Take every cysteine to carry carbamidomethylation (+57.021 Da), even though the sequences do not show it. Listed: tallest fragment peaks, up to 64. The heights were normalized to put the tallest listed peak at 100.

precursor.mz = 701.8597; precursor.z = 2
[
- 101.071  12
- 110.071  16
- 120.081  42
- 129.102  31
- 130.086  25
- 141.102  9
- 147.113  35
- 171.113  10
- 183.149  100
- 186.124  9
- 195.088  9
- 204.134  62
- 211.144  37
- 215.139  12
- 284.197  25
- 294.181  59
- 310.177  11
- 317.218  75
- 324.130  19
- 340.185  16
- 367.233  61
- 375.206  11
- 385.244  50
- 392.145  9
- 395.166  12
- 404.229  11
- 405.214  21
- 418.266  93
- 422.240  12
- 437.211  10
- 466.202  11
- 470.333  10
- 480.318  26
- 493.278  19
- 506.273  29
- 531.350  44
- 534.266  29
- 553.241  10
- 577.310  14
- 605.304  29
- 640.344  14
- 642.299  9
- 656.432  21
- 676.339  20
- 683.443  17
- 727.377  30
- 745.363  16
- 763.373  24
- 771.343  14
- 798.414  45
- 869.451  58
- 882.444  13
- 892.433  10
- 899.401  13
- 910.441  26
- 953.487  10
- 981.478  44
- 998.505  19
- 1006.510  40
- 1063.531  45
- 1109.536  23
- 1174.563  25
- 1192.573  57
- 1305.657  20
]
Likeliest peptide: AFIWSASLNEHK
Estimated probability: 90%
Molecular formula: C65H95N17O18 | Calculated monoisotopic mass: 1401.7041 Da | Matched intensity: 20% | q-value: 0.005
Peak labels:
110.07 → Imm-H
120.08 → Imm-F
129.10 → y1-H2O
130.09 → y1-NH3
147.11 → y1
577.31 → a5
605.30 → b5
640.34 → y5
676.34 → b6
727.38 → y6
745.36 → b7-H2O
763.37 → b7
798.41 → y7

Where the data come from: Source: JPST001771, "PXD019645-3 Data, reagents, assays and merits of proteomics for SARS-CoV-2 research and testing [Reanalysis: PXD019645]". The sample: material: cells. The sample was digested using trypsin. Mass spectrometer: Orbitrap Fusion Lumos.